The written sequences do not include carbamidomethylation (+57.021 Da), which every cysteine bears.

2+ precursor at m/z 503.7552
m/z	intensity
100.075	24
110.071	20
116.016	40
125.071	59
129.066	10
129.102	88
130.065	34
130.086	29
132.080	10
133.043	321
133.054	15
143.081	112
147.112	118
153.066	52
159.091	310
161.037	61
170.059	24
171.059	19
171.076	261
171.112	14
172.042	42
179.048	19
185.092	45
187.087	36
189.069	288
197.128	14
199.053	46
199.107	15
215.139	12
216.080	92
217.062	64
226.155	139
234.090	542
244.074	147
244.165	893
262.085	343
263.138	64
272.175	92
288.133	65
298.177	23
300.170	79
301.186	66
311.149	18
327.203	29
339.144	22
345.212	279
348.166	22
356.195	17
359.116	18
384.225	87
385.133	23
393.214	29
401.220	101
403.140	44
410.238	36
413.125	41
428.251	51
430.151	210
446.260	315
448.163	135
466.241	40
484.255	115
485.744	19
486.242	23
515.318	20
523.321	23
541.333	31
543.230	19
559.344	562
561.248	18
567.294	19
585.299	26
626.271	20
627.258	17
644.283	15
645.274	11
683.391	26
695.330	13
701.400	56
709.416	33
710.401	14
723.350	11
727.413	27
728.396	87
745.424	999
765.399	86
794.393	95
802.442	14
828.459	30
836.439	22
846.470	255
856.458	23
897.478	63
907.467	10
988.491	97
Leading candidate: CTWLTTPK
Conf.: 99%
Mods: only the fixed ones | Precursor mass error: +0.5 ppm | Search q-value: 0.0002
Peak identities:
y6 745.424
y2 244.165
y5 559.344
a2 234.090
b2 262.085
a1 133.043
y4 446.260
Imm-W 159.091
y3 345.212
y7 846.470
b3-H2O 430.151
b2-H2O 244.074
y2-H2O 226.155
b3 448.163
y1 147.112
int(TWL) 401.220
int(WL-CO) 272.175
y1-H2O 129.102
y6-NH3 728.396
int(WL) 300.170
int(TW) 288.133
y4-H2O 428.251
y5-H2O 541.333
y7-H2O 828.459
y3-H2O 327.203
y1-NH3 130.086
y6-H2O 727.413
b4 561.248
b5-H2O 644.283
int(TP) 199.107
int(TP-CO) 171.112
int(LT-H2O) 197.128
int(LT) 215.139

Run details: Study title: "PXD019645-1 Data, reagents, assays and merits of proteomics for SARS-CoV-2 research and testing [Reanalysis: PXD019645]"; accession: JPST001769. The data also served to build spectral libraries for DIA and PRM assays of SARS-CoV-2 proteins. Protein cleavage by trypsin. Source instrument: Orbitrap Fusion Lumos.